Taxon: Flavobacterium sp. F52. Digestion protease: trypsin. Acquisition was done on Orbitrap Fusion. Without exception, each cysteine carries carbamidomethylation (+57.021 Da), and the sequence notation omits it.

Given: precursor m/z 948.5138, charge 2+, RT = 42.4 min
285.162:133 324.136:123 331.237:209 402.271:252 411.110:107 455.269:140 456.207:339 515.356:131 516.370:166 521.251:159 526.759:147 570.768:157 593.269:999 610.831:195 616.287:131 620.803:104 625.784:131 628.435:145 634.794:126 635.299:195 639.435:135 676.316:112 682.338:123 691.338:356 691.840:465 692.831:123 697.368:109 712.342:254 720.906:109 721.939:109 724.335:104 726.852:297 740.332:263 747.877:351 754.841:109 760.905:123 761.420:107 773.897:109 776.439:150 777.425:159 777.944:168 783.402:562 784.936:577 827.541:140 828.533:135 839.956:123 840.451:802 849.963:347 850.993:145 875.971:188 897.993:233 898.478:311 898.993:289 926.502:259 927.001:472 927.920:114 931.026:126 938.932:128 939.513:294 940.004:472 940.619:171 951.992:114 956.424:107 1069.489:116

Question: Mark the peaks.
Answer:
  331.237 y(3)
  402.271 y(4)
  456.207 b(4)
  515.356 y(5)
  570.768 b(10)++
  593.269 b(5)
  625.784 b(11)-H2O++
  628.435 y(6)
  634.794 b(11)++
  635.299 b(11)++ M+1
  682.338 b(12)-H2O++
  691.338 b(12)++
  691.840 b(12)++ M+1
  712.342 a(6)
  720.906 y(13)++
  740.332 b(6)
  747.877 b(13)++
  776.439 y(14)-NH3++
  783.402 b(14)++
  784.936 y(14)++
  827.541 y(8)
  839.956 b(15)++
  840.451 y(15)-H2O++
  897.993 y(16)++
  939.513 precursor-H2O++
  940.004 precursor-NH3++
  940.619 y(9)
  956.424 b(8)
  1069.489 b(9)

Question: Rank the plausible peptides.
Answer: TPEQHFSEIAQIIALAK
P(correct): 0.99

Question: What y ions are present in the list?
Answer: y3, y4, y5, y6, y8, y9, y13, y14 and y16.

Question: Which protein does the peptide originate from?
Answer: 2-isopropylmalate synthase (leuA_1, A0AAC9D0J9, Flavobacterium anhuiense), residues 109 to 125.